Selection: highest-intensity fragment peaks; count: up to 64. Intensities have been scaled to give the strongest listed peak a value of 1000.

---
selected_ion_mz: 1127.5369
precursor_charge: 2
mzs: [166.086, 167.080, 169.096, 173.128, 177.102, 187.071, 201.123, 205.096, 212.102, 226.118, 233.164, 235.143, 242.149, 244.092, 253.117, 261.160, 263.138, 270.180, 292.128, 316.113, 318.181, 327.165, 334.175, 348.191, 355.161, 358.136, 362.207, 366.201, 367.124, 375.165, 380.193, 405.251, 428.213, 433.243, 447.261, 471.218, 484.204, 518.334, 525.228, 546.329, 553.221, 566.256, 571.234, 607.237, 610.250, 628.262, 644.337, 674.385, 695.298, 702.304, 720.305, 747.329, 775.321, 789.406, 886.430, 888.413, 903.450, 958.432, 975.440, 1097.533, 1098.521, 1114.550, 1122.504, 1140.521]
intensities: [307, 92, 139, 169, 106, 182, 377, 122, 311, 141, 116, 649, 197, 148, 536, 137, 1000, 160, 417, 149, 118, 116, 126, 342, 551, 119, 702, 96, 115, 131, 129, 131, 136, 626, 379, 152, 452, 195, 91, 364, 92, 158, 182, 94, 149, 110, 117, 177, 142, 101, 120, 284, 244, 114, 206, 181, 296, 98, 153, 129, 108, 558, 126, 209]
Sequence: YVVALQDNPNPAGEESGFLSF (prob. 99%)
Modifications: none; Matched intensity: 79%; Bond coverage: 11 of 20; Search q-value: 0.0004; Taxon: Mus musculus; Measured neutral mass: 2253.059 Da; Specificity: one end was not made by the enzyme
Annotation: 166.086: y1+, 169.096: int(PA), 173.128: int(LS-CO), 177.102: int(GF-CO), 187.071: int(GE), 201.123: int(LS), 205.096: int(GF), 212.102: int(NP), 226.118: int(PAG), 233.164: int(FL-CO), 235.143: a2+, 242.149: int(LQ), 244.092: int(QD), 253.117: y2+, 261.160: int(FL), 263.138: b2+, 270.180: int(VVA), 292.128: int(SGF), 316.113: int(GEE), 318.181: int(GFL), 348.191: y3-H2O+, 355.161: int(PAGE), 358.136: int(QDN), 362.207: b3+, 366.201: y3+, 380.193: int(PNPA), 405.251: a4+, 428.213: int(ALQD), 433.243: b4+, 471.218: int(LQDN), 484.204: int(PAGEE), 518.334: a5+, 546.329: b5+, 566.256: int(PNPAGE), 571.234: int(PAGEES), 674.385: b6+, 789.406: b7+, 886.430: b8-NH3+, 903.450: b8+, 1097.533: b10-NH3+, 1114.550: b10+, 1122.504: y11-H2O+, 1140.521: y11+

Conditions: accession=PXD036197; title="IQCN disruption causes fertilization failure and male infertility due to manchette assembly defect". Organism(s): Mus musculus. The study examines how loss of the IQ-motif protein IQCN causes sperm head defects and fertilization failure. Calmodulin was immunoprecipitated from testes of wild-type and Iqcn knockout mice (two per group) and co-precipitated proteins were quantified label-free by LC-MS to find calmodulin-binding proteins altered by IQCN loss. The sample: strain: C57BL/6J; material: testis; time: 8 weeks of age; extract: calmodulin immunoprecipitation eluate. Protein cleavage by trypsin. The spectra were recorded on Q Exactive HF. The peak lists were processed by MaxQuant, which moves fragments of known charge to their 1+ m/z.